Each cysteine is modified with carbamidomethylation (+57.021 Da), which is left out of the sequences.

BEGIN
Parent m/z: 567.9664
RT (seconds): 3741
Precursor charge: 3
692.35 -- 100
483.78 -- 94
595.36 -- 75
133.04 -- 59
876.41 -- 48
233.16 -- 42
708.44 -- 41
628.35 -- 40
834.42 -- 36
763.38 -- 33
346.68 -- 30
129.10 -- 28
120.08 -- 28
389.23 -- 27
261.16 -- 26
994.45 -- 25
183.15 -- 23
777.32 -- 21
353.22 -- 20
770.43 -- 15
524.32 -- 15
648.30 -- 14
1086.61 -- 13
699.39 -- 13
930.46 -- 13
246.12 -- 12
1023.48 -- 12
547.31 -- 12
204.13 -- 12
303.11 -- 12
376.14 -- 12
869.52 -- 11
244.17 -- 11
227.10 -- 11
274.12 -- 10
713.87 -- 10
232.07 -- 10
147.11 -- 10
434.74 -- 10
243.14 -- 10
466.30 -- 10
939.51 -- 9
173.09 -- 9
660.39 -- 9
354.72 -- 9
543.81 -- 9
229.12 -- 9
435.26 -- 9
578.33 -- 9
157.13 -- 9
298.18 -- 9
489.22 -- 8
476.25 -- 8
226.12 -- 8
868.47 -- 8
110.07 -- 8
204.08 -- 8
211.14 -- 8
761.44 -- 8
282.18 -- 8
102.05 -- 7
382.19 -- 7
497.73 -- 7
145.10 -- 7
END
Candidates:
  NKPIAAICAAPMM[Oxidation]LGK	possible, 55%
  NKPIAAICAAPM[Oxidation]MLGK	possible, 40%
The doubt is over which residue is modified.
Protein: DJ-1 family protein (DWX27_21460, A0A3E4KY99)
Residues: 96-111
Observed mass: 1700.877 Da
Peak identities, assuming the first:
y(1)-H2O 129.10
imm(C(cam)) 133.04
y(1) 147.11
y(2) 204.13
b(2)-NH3 226.12
b(2) 243.14
int. PIA 282.18
b(6)²⁺ 298.18
int. CAA 303.11
y(6)²⁺ 346.68
int. PIAA 353.22
b(7)²⁺ 354.72
int. PMM[Oxidation] 376.14
y(7)²⁺ 382.19
b(8)²⁺ 434.74
int. PIAAI 466.30
y(9)-NH3²⁺ 489.22
y(9)²⁺ 497.73
b(5) 524.32
b(6)-NH3 578.33
b(6) 595.36
y(6)-CH4SO 628.35
y(6) 692.35
y(7)-CH4SO 699.39
b(7) 708.44
y(7) 763.38
y(8)-CH4SO 770.43
y(8) 834.42
b(8) 868.47
y(9)-CH4SO 930.46
b(9) 939.51
y(9) 994.45
Probably mixed in: LFVEGDMTPK [z=2] - y(2) 244.17, b(2) 261.16, y(4) 476.25, y(6) 648.30, y(8) 876.41, y(9) 1023.48

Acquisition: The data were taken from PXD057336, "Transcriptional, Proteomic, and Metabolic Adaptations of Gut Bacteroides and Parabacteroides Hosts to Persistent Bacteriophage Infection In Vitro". Proteins were cut into peptides with trypsin. Setup: Orbitrap Exploris 480, HCD.